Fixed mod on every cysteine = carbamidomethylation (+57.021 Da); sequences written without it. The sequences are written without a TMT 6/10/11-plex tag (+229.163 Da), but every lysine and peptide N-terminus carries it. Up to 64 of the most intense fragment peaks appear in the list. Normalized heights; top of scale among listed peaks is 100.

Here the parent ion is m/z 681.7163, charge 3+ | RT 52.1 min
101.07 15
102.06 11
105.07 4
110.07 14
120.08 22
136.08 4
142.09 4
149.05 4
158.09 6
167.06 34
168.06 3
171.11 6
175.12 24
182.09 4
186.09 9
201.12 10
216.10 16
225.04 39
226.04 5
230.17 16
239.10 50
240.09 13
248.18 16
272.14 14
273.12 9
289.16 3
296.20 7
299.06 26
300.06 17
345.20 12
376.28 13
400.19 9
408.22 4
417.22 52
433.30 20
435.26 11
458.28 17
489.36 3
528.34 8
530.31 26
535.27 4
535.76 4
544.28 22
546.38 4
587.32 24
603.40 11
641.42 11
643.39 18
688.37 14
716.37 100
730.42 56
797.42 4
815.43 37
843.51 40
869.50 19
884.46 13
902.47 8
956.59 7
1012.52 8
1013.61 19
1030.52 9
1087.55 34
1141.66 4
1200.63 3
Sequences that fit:
* DIEEVSQGLLSLLGANR - 0.99
Elemental formula: C85[13C]4H152N23[15N]O30 | Theoretical neutral mass: 2042.1211 Da | Error: +2.9 ppm | Bond coverage: 15 of 16 | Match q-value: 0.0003 | Observed mass: 2042.127 Da
Assigned peaks: Imm-Q = 101.07; Imm-E = 102.06; y1-NH3 = 158.09; GL internal = 171.11; y1 = 175.12; QG internal = 186.09; LS internal = 201.12; SQ internal = 216.10; intact tag = 230.17; y2-NH3 = 272.14; SQG internal = 273.12; y2 = 289.16; b1 = 345.20; y4-NH3 = 400.19; y4 = 417.22; b2 = 458.28; y5 = 530.31; b3 = 587.32; y6 = 643.39; a4 = 688.37; b4 = 716.37; y7 = 730.42; b5-H2O = 797.42; b5 = 815.43; y8 = 843.51; b6-H2O = 884.46; b6 = 902.47; y9 = 956.59; b7-H2O = 1012.52; y10 = 1013.61; b7 = 1030.52; b8 = 1087.55; y11 = 1141.66; b9 = 1200.63

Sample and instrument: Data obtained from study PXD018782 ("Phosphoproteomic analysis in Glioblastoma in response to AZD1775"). Sampled organism(s): Homo sapiens. Digestion: trypsin. How were the ions fragmented? By HCD.